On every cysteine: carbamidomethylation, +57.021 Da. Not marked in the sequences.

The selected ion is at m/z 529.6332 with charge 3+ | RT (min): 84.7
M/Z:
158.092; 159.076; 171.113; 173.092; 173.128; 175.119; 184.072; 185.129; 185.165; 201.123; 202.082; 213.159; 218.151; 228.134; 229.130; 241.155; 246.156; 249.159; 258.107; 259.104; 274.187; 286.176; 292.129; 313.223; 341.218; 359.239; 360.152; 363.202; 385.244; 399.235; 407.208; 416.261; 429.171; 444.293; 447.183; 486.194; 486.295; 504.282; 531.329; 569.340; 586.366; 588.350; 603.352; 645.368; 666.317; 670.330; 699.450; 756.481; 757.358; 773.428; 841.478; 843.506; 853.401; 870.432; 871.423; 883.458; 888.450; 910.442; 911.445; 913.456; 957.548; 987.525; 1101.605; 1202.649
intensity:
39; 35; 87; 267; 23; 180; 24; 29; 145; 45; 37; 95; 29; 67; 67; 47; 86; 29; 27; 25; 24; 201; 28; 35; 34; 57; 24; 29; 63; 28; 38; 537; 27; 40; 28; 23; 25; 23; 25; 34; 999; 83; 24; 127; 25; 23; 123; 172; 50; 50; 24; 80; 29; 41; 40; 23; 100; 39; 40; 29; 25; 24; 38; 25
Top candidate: TAIVTGSNSGIGLGIAR, 99%
Modifications: none
Molecular formula: C67H119N21O23
Intensity explained: 69%
Bonds covered: 12 of 16
Protein: D-beta-hydroxybutyrate dehydrogenase (bdh-1, Q5LRR0)
Position in protein: 7-23
Taxon: Ruegeria pomeroyi
Measured neutral mass: 1585.878 Da
Annotated peaks: 586.366 (y6+); 416.261 (y4+); 173.092 (b2+); 286.176 (b3+); 175.119 (y1+); 699.450 (y7+); 171.113 (internal GI); 246.156 (y2+); 843.506 (y9+); 228.134 (internal GIG); 229.130 (y2-NH3+); 385.244 (b4+); 359.239 (y3+); 201.123 (internal VT); 870.432 (b10-H2O+); 871.423 (b10-NH3+); 158.092 (y1-NH3+); 1101.605 (y12+); 202.082 (internal SN); 159.076 (internal TG); 341.218 (internal GIGL); 569.340 (y6-NH3+); 185.129 (internal AI); 399.235 (y4-NH3+); 486.295 (b5+); 957.548 (y10+); 1202.649 (y13+); 259.104 (internal GSN); 184.072 (internal SN-H2O); 360.152 (internal TGSN); 173.128 (internal VT-CO)
Likely co-fragmented peptide: LVVAGYVDQGGSGIVR (3+, m/z 530.63): 213.159 (b2+); 274.187 (y2+); 444.293 (y4+); 588.350 (y6+); 603.352 (b6+); 645.368 (y7+); 773.428 (y8+); 888.450 (y9+); 987.525 (y10+)

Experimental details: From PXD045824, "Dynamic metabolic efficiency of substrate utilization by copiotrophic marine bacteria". Organisms in this study: Alteromonas macleodii and Ruegeria pomeroyi DSS-3. Conditions of this sample: strain: DSS-3; material: cells; medium: acetate. Digest: trypsin. Measured on Orbitrap Fusion.